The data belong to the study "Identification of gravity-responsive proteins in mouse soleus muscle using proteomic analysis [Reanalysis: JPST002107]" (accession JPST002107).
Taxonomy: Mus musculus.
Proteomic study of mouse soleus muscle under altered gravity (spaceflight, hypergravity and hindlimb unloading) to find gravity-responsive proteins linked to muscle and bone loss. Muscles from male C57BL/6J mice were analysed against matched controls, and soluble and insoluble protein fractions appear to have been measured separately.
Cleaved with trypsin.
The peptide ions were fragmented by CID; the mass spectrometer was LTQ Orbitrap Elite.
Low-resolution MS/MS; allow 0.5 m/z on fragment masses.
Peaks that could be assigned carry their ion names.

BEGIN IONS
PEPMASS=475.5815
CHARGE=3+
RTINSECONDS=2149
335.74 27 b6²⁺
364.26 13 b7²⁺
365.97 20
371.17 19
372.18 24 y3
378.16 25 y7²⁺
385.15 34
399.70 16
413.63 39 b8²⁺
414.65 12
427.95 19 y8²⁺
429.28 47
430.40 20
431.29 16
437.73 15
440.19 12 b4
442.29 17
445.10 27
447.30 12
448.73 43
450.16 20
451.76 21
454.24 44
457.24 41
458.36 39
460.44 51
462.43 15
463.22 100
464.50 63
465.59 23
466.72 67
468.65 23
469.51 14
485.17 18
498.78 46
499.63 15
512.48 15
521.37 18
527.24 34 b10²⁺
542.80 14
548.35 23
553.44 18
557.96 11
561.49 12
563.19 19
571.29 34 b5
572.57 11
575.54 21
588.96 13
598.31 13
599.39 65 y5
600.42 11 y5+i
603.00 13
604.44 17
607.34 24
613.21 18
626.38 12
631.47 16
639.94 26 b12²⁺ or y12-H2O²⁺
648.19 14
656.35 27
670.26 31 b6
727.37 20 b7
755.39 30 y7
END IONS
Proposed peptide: (cam)-AHSSMVGVNLPQK
Conf.: 0.40
Other possibilities: AH(cam)SSMVGVNLPQK (prob. 0.30); other (prob. 0.30)
Same sequence; the site is what is uncertain.